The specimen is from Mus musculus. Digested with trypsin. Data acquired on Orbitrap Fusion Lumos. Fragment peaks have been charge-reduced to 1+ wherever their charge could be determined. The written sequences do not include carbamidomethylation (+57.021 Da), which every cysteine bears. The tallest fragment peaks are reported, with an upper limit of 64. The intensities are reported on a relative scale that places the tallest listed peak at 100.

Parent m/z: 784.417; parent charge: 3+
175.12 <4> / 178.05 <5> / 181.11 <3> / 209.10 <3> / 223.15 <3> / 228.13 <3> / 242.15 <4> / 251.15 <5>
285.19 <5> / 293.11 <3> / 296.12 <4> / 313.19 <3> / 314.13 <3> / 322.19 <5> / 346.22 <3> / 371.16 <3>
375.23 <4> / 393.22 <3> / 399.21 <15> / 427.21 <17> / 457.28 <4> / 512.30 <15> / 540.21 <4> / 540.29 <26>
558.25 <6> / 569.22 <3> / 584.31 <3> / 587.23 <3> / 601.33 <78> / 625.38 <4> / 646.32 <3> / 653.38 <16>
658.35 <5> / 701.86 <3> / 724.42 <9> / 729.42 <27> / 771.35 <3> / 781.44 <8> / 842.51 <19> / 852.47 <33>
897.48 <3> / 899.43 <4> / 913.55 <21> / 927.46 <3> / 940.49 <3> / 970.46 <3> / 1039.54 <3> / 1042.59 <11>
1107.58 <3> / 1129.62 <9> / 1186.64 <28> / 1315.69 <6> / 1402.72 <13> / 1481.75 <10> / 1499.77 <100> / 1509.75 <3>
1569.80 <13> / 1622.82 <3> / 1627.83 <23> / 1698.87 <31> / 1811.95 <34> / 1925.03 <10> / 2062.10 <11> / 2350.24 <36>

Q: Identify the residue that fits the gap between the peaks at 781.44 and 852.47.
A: A residue mass of 71.04, that of alanine (A), matches the observed gap of 71.03.

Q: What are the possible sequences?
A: FAAHLLAGAPSEGSEALKPELSR [high, 99%]

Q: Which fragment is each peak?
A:
y1: 175.12
y3: 375.23
y5: 601.33
y6: 729.42
y7: 842.51
y8: 913.55
y8(2+): 457.28
y9: 1042.59
y10: 1129.62
y11: 1186.64
y12: 1315.69
y13: 1402.72
y13(2+): 701.86
y14: 1499.77
y16: 1627.83
y17: 1698.87
y18: 1811.95
y19: 1925.03
y20: 2062.10
b4: 427.21
b5: 540.29
b6: 653.38
b7: 724.42
b8: 781.44
b9: 852.47
b17: 1622.82
y5-17: 584.31
y14-18: 1481.75
y18-18(2+): 897.48
b14-18(2+): 646.32
a4: 399.21
a5: 512.30
a6: 625.38
AH-28 internal: 181.11
AH internal: 209.10
HL-28 internal: 223.15
LAG internal: 242.15
HL internal: 251.15
PSE-18 internal: 296.12
LAGA internal: 313.19
PSE internal: 314.13
AHL internal: 322.19
PSEG internal: 371.16
AAHL internal: 393.22
PSEGSE internal: 587.23

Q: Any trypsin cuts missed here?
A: There are none.

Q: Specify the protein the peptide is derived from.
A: Nucleolar complex protein 3 homolog (Noc3l, Q8VI84), residues 706 to 728.

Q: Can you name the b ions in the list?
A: b4, b5, b6, b7, b8, b9 and b17.